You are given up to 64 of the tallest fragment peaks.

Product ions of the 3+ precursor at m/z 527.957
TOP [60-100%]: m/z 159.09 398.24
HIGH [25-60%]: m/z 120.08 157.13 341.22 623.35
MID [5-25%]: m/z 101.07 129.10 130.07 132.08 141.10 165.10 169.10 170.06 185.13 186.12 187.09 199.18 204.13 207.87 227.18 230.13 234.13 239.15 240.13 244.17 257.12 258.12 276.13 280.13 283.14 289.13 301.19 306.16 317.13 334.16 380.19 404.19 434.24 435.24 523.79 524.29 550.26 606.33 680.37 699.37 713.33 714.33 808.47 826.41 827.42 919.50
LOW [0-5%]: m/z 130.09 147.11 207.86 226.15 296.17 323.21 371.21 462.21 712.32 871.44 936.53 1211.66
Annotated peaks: 159.09 = imm(W) | 341.22 = y3 | 157.13 = a2 | 623.35 = y6 | 120.08 = imm(F) | 129.10 = y1-H2O | 244.17 = y2 | 258.12 = AW internal | 185.13 = b2 | 606.33 = y10^2+ | 276.13 = FQ internal | 306.16 = WF-CO internal | 524.29 = y9-NH3^2+ | 808.47 = y7 | 283.14 = PGQ internal | 101.07 = imm(Q) | 230.13 = AW-CO internal | 334.16 = WF internal | 919.50 = y8-NH3 | 404.19 = FQQ internal | 380.19 = PGQP internal | 257.12 = QQ internal | 699.37 = y11^2+ | 462.21 = WFQ internal | 936.53 = y8 | 323.21 = y3-H2O | 226.15 = y2-H2O | 147.11 = y1 | 130.09 = y1-NH3 | 1211.66 = y10 | 371.21 = b3
Match: LAWFQQK(+57.02)PGQPPK - 70%; alternatively another sequence or form - 30%
Observed mass: 1580.849 Da

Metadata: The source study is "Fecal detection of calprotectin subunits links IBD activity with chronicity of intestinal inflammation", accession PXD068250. Species sampled: Homo sapiens. Digestion of the proteins employed trypsin. Spectra were recorded on Orbitrap Eclipse using HCD fragmentation.